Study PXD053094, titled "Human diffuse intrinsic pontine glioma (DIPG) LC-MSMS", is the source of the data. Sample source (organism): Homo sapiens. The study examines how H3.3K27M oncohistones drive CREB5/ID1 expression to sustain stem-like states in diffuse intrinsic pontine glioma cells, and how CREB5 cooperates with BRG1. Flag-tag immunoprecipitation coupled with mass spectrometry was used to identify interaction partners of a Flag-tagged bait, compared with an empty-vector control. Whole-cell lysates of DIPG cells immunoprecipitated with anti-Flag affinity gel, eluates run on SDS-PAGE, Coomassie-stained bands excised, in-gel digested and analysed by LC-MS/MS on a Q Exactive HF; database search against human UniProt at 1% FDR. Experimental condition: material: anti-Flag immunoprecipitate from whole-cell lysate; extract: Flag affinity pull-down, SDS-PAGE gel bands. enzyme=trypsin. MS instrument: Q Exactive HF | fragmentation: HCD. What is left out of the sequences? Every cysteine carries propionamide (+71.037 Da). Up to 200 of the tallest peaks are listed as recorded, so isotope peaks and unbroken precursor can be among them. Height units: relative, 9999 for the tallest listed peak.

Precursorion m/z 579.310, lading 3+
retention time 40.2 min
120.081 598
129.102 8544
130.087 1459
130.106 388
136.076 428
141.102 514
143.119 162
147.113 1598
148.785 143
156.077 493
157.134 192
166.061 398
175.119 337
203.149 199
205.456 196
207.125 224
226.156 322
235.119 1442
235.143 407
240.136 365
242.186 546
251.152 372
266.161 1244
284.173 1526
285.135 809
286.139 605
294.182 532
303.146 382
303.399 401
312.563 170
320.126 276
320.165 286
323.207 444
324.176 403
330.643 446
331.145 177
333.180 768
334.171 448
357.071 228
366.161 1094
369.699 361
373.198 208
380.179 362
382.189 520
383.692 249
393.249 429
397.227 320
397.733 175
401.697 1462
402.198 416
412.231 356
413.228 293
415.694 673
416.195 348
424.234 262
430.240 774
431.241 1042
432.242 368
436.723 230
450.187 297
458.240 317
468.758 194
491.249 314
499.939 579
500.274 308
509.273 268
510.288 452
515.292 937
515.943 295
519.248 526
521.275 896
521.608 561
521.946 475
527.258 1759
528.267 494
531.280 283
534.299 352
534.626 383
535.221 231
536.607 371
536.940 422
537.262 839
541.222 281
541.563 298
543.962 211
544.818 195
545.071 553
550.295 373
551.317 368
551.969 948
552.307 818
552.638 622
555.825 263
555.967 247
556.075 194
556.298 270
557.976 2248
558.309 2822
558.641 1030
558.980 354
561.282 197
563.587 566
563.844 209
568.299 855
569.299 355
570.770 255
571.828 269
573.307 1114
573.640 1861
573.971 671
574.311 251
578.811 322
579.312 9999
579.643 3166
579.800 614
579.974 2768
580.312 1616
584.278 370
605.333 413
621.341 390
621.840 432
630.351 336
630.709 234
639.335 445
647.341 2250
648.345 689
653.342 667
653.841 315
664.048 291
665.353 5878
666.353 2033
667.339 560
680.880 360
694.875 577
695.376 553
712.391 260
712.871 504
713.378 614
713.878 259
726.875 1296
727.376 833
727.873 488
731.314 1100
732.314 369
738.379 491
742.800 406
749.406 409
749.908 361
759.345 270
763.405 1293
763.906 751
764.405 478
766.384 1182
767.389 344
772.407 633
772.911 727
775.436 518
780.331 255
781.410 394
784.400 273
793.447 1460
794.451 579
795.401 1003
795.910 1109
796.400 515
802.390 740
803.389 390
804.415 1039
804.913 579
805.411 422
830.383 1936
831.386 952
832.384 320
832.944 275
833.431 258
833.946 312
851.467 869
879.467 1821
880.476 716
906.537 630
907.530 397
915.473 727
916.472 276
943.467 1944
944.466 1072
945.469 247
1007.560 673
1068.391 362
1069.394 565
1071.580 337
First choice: APSRN[Deamidated]GM[Oxidation]VLKPHFHK, 98%
Modified residues: deamidation on N5 and oxidation on M7 | Elemental formula: C77H122N24O20S | Theoretical neutral mass: 1734.8988 Da | Intensity explained: 60% | Bond coverage: 12 of 14 | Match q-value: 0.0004 | Measured neutral mass: 1734.908 Da
Fragment annotation:
imm(F)	120.081
y1-H2O	129.102
y1-NH3	130.087
y1-H2O M+1	130.106
a2	141.102
y1	147.113
y2-H2O	266.161
y2	284.173
y5++	333.180
b7++	366.161
int PHF	382.189
y6++	397.227
y6++ M+1	397.733
b4	412.231
y3-H2O	413.228
b8++	415.694
b8++ M+1	416.195
y3	431.241
y3 M+1	432.242
int PHFH	519.248
b5	527.258
b5 M+1	528.267
parent-CH4SO+++	557.976
parent-CH4SO+++ M+1	558.309
parent-CH4SO+++ M+2	558.641
parent-CH4SO+++ M+3	558.980
y4	568.299
y4 M+1	569.299
parent-H2O+++	573.307
parent-H2O+++ M+1	573.640
parent-H2O+++ M+2	573.971
parent-H2O+++ M+3	574.311
parent+++	579.312
parent+++ M+1	579.643
parent+++ M+2	579.974
parent+++ M+3	580.312
b6	584.278
y10++	605.333
b12++	653.342
b12++ M+1	653.841
y5	665.353
y5 M+1	666.353
b13++	726.875
b13++ M+1	727.376
b13++ M+2	727.873
b7	731.314
b7 M+1	732.314
b8-CH4SO	766.384
b8-CH4SO M+1	767.389
y6	793.447
y6 M+1	794.451
b14++	795.401
a8	802.390
a8 M+1	803.389
b8	830.383
b8 M+1	831.386
b8 M+2	832.384
y14++	832.944
b9-CH4SO	879.467
b9-CH4SO M+1	880.476
y7	906.537
a9	915.473
a9 M+1	916.472
b9	943.467
b9 M+1	944.466
b9 M+2	945.469
b10-CH4SO	1007.560